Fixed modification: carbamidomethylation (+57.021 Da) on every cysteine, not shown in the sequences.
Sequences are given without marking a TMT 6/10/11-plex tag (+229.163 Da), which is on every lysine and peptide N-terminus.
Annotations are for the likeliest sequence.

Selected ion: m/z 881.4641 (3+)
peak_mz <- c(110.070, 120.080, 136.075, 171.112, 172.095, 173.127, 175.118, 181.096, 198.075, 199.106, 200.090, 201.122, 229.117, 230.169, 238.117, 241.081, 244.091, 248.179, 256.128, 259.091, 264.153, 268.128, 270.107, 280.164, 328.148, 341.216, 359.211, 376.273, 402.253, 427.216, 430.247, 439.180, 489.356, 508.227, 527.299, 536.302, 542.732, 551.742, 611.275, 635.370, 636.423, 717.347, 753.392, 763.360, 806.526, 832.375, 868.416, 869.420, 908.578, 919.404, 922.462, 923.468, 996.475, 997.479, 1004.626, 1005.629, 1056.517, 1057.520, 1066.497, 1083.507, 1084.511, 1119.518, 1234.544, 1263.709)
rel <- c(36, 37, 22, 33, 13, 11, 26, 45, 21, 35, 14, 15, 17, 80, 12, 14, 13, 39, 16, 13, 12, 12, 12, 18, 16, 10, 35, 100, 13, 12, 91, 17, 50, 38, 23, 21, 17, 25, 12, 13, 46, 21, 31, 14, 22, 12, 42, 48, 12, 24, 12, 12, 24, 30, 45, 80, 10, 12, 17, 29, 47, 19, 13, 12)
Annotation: 120.080 -> imm(F) | 230.169 -> tag ion | 238.117 -> internal PTG-18 | 256.128 -> internal PTG | 328.148 -> internal EPT | 359.211 -> b1 | 376.273 -> y1 | 402.253 -> a2 | 427.216 -> internal PTVE | 430.247 -> b2 | 439.180 -> internal PPED | 489.356 -> y2 | 527.299 -> b3 | 636.423 -> y3 | 753.392 -> b5 | 806.526 -> y5 | 868.416 -> b6 | 996.475 -> b7 | 997.479 -> b7 M+1 | 1004.626 -> y7 | 1083.507 -> b8
Sequence: EAPPEDQSPTVEEPTGLFLK, 99%
Error: -7.1 ppm
Explained intensity: 46%
Backbone bonds with an ion: 12 of 19
Precursor neutral mass: 2641.370 Da

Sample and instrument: The digesting enzyme was trypsin. The data were collected using HCD fragmentation.